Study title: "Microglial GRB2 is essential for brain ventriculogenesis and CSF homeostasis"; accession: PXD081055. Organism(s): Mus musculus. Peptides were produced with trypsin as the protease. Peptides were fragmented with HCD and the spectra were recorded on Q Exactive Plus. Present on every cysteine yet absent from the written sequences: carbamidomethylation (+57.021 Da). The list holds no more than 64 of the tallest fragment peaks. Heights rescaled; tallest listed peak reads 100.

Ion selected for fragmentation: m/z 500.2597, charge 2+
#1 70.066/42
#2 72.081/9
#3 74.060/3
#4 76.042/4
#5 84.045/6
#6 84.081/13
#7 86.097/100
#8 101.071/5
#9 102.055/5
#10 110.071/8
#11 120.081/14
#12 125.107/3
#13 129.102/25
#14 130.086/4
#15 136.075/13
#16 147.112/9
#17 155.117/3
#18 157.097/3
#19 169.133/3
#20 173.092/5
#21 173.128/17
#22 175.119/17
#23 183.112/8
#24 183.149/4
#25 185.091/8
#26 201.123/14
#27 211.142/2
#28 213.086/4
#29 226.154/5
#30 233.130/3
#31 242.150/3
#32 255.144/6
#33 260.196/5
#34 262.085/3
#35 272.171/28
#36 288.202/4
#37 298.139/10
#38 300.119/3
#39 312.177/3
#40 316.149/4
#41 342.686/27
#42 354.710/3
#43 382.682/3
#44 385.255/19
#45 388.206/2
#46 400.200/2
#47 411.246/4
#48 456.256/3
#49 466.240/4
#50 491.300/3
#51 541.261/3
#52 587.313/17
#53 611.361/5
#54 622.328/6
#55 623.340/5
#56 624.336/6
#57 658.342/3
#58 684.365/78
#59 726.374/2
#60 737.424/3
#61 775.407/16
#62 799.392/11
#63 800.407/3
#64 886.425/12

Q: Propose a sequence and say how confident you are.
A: LSDPSDLPR (firm)

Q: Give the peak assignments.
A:
| m/z | ion |
|---|---|
| 70.066 | immonium P |
| 86.097 | immonium L/I |
| 157.097 | int(PS-CO) |
| 173.128 | a(2) |
| 175.119 | y(1) |
| 183.112 | b(2)-H2O |
| 183.149 | int(LP-CO) |
| 185.091 | int(PS) |
| 201.123 | b(2) |
| 211.142 | int(LP) |
| 213.086 | int(DP) |
| 255.144 | y(2)-NH3 |
| 272.171 | y(2) |
| 298.139 | b(3)-H2O |
| 300.119 | int(SDP) |
| 316.149 | b(3) |
| 342.686 | y(6)++ |
| 385.255 | y(3) |
| 400.200 | y(7)++ |
| 587.313 | y(5) |
| 684.365 | y(6) |
| 799.392 | y(7) |
| 886.425 | y(8) |

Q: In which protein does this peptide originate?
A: Exocyst complex component 5 (Exoc5, Q3TPX4), residues 433 to 441.

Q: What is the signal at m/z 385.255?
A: m/z: 385.255 | Ion: y(3) | Description: the last 3 residues (LPR), charge 1+

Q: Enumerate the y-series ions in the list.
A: y1, y2, y3, y5, y6, y7 and y8.